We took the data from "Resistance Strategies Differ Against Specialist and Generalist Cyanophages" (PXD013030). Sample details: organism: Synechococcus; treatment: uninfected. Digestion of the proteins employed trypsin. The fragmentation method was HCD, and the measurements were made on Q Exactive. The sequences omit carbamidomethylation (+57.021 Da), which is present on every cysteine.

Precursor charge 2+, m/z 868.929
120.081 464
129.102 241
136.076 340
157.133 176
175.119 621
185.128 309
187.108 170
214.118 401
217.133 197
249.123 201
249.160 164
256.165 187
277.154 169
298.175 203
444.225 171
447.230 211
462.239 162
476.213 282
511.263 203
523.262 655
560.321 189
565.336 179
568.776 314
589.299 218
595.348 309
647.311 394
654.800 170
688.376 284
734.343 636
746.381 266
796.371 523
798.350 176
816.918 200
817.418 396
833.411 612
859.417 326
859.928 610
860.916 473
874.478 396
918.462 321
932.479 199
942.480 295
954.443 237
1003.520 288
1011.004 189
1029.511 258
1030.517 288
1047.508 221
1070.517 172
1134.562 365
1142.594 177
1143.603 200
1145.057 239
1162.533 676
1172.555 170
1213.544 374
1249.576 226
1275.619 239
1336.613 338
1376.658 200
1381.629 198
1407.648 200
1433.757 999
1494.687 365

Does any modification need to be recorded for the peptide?
No modification to report.

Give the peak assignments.
* 175.119 = y1
* 447.230 = y5
* 647.311 = y7
* 746.381 = y8
* 817.418 = y9
* 918.462 = y10
* 1047.508 = y11
* 1162.533 = y12
* 1275.619 = y13
* 1376.658 = y14
* 214.118 = b2
* 462.239 = b4
* 444.225 = b4-H2O
* 859.928 = parent-H2O²⁺
* 120.081 = imm(F)

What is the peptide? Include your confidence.
VNFTIDETAVAEGGSAR [near certain]
Probably co-isolated: FPSASDMESVQGSIQR, charge 2, m/z 869.90; its peaks: y6 688.376, y8 874.478, y9 1003.520, y10 1134.562, y12 1336.613, y13 1407.648, y14 1494.687